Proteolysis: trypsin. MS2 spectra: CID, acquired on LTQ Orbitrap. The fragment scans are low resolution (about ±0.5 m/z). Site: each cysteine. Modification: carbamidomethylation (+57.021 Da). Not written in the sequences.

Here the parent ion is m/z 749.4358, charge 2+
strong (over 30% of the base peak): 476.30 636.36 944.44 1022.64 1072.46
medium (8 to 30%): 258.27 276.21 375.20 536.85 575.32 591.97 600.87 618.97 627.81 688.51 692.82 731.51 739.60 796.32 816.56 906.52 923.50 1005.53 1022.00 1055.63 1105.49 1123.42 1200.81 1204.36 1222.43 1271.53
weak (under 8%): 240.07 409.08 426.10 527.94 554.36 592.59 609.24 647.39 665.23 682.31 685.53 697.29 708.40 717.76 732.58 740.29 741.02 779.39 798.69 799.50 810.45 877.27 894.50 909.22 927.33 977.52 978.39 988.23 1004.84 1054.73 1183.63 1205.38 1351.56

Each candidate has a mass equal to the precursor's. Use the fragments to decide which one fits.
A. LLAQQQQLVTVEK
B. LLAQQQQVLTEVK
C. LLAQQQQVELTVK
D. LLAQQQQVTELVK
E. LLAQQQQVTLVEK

A
Matched b and y ions by option: 24 for A, 21 for B, 17 for C, 17 for D and 21 for E.

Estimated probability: 99%
Explained peaks: 476.30 (y4), 636.36 (y11^2), 1022.64 (b9), 1072.46 (y9), 944.44 (y8), 575.32 (y5), 591.97 (y10-18^2), 688.51 (y6), 1271.53 (y11), 600.87 (y10^2), 816.56 (y7), 1200.81 (y10), 692.82 (y12^2), 1123.42 (b10), 536.85 (y9^2), 923.50 (b8), 375.20 (y3), 276.21 (y2), 1005.53 (b9-17), 1105.49 (b10-18), 1055.63 (y9-17), 258.27 (y2-18), 906.52 (b8-17), 1351.56 (b12), 665.23 (b6-17), 810.45 (b7), 426.10 (b4), 554.36 (b5), 682.31 (b6), 1183.63 (y10-17)